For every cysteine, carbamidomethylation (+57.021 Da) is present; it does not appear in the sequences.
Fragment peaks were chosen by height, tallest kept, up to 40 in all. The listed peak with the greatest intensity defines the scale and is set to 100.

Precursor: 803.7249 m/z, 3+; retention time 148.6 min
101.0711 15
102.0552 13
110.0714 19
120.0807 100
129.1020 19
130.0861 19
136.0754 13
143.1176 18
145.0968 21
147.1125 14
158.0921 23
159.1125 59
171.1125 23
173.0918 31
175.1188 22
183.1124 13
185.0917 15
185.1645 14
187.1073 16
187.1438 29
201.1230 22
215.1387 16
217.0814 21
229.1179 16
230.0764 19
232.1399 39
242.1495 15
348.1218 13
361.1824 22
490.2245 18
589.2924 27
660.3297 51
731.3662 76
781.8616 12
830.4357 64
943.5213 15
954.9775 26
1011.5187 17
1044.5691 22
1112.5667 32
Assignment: TASEMVLADDNFATIVAAVEEGR, 99%
Formula: C102H165N27O38S
Calculated monoisotopic mass: 2408.1530 Da
Bond coverage: 11 of 22
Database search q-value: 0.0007
From protein: Calcium-transporting ATPase (bma-sca-1, A0A0I9R347)
Protein positions: 731-753
Organism: Brugia malayi
Observed mass: 2408.153 Da
Stretches of unproven order: T1-A2, S3-A13
What each peak is:
101.0711 15 none
102.0552 13 imm E
110.0714 19 none
120.0807 100 imm F
129.1020 19 none
130.0861 19 none
136.0754 13 none
143.1176 18 VA-CO internal
145.0968 21 a2
147.1125 14 none
158.0921 23 y1-NH3
159.1125 59 none
171.1125 23 VA internal
173.0918 31 b2
175.1188 22 y1
183.1124 13 none
185.0917 15 none
185.1645 14 none
187.1073 16 none
187.1438 29 TI-CO internal
201.1230 22 VE-CO internal
215.1387 16 TI internal
217.0814 21 SE internal
229.1179 16 VE internal
230.0764 19 DN internal
232.1399 39 y2
242.1495 15 VAA internal
348.1218 13 SEM internal
361.1824 22 y3
490.2245 18 y4
589.2924 27 y5
660.3297 51 y6
731.3662 76 y7
781.8616 12 none
830.4357 64 y8
943.5213 15 y9
954.9775 26 none
1011.5187 17 none
1044.5691 22 y10
1112.5667 32 none

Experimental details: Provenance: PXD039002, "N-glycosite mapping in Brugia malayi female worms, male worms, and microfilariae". Derived from Brugia malayi. Peptides were generated by digestion with trypsin. The instrument in this experiment was Q Exactive; ions were fragmented by HCD.